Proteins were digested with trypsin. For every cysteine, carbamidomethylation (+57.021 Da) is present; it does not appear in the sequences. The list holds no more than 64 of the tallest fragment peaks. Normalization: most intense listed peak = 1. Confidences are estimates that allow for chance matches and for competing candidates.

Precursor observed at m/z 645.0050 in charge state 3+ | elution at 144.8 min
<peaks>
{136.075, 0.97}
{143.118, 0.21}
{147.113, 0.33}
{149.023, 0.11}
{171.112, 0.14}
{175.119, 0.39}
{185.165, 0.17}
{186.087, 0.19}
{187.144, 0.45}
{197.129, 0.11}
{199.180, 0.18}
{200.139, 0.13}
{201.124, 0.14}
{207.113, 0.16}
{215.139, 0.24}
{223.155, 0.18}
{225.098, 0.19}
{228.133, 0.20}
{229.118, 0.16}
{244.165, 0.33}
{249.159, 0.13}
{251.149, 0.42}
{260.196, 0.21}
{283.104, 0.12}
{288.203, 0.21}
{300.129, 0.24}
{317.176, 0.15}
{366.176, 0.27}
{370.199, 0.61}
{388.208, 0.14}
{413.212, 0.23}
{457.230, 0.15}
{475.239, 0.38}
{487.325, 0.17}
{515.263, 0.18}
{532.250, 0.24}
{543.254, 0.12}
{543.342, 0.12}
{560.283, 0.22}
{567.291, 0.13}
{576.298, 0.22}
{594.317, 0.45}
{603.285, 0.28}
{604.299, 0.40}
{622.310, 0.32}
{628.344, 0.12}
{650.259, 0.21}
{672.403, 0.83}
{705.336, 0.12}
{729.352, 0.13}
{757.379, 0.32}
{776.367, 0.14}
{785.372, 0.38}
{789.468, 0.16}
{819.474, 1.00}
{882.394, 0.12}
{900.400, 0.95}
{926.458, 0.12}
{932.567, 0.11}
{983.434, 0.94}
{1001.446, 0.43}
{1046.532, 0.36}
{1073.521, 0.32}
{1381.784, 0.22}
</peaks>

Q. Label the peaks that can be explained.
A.
147.11: y1 +K
260.20: y2 +L
187.14: y3²⁺ +L
487.33: y4 +N
244.17: y4²⁺
672.40: y6 +GQ
819.47: y7 +F
251.15: b2 +HL
388.21: b3 +H
475.24: b4 +S
622.31: b5 +F
785.37: b6 +Y
900.40: b7 +D
1001.45: b8 +T
370.20: b3-H2O
457.23: b4-H2O
229.12: b4-H2O²⁺
604.30: b5-H2O
882.39: b7-H2O
983.43: b8-H2O
223.16: a2
594.32: a5
757.38: a6
186.09: internal GQ
197.13: internal TL-H2O
200.14: internal NL-CO
215.14: internal TL
225.10: internal HS
228.13: internal NL
300.13: internal GQN
413.21: internal GQNL
136.08: imm(Y)

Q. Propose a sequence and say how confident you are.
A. HLHSFYDTLFGQNLLK
Probability: 0.99